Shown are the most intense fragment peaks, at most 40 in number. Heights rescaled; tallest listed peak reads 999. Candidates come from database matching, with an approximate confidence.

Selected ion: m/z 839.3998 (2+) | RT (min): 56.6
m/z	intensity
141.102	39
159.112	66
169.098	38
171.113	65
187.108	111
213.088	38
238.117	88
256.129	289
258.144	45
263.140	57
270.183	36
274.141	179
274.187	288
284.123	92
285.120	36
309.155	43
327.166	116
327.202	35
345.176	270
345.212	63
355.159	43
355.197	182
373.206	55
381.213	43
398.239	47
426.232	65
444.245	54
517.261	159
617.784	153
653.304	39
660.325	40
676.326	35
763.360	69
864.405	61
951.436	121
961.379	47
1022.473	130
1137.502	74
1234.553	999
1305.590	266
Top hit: VSSVAPDASTSGTEDVR
Probability correct: 0.99
Could also be: none close
PTMs: none
Matched intensity: 83%
Bond coverage: 11 of 16
Precursor neutral mass: 1676.785 Da
Peak identities: {"274.187": "y2", "676.326": "y6", "763.360": "y7", "864.405": "y8", "951.436": "y9", "1022.473": "y10", "1137.502": "y11", "1234.553": "y12", "617.784": "y12++", "1305.590": "y13", "653.304": "y13++", "187.108": "b2", "274.141": "b3", "373.206": "b4", "444.245": "b5", "169.098": "b2-H2O", "256.129": "b3-H2O", "355.197": "b4-H2O", "426.232": "b5-H2O", "159.112": "a2", "345.212": "a4", "171.113": "int VA", "213.088": "int PD", "258.144": "int SVA", "284.123": "int APD", "345.176": "int SSVA", "355.159": "int APDA"}

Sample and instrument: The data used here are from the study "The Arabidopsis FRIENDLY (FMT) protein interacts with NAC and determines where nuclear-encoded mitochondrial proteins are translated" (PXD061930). Taxon: Arabidopsis thaliana. Experimental condition: material: seedlings; time: 8 days growth, 6 h biotin labelling; medium: liquid medium; extract: streptavidin-purified biotinylated proteins, on-bead trypsin digest. enzyme=trypsin. Tandem mass spectra were obtained on Q Exactive Plus.